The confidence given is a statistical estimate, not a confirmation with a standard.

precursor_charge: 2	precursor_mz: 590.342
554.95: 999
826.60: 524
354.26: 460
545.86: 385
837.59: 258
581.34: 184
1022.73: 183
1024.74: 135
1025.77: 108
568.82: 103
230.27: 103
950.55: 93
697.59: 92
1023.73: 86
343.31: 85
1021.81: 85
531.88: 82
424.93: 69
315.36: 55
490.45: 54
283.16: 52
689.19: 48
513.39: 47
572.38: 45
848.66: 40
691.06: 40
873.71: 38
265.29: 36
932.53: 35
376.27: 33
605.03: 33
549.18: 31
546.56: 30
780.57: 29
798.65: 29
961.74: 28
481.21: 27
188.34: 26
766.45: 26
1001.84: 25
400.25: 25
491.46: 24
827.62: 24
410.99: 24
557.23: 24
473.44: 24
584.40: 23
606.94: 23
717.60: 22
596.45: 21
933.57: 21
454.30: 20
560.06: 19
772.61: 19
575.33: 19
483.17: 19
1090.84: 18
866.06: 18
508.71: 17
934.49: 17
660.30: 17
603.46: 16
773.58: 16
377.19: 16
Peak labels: 354.26 = y3; 596.45 = y5; 780.57 = y7; 837.59 = y8; 343.31 = b1; 400.25 = b2; 513.39 = b3; 584.40 = b4; 697.59 = b5; 826.60 = b6; 315.36 = a1; 798.65 = a6; 581.34 = prec-H2O^2; 827.62 = b6 13C
Likeliest peptide: [+229.1629]-LGLALELEA, carrying a sodium ion in place of a proton (+21.982 Da) at an undetermined site (prob. 90%)
Source protein: Non-selective voltage-gated ion channel VDAC2 (Vdac2, Q60930); Neutral mass: 1178.669 Da

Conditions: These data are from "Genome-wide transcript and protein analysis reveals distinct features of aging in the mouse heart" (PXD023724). Organism: Mus musculus. Recorded for this sample: strain: Diversity Outbred; material: heart; mixed in run: 10 mice of ages 6, 12 and 18 months, both sexes. Proteins were proteolysed with trypsin. Instrument and fragmentation method: Orbitrap Fusion, CID. Fragments were measured at unit resolution, so match them within 0.5 m/z.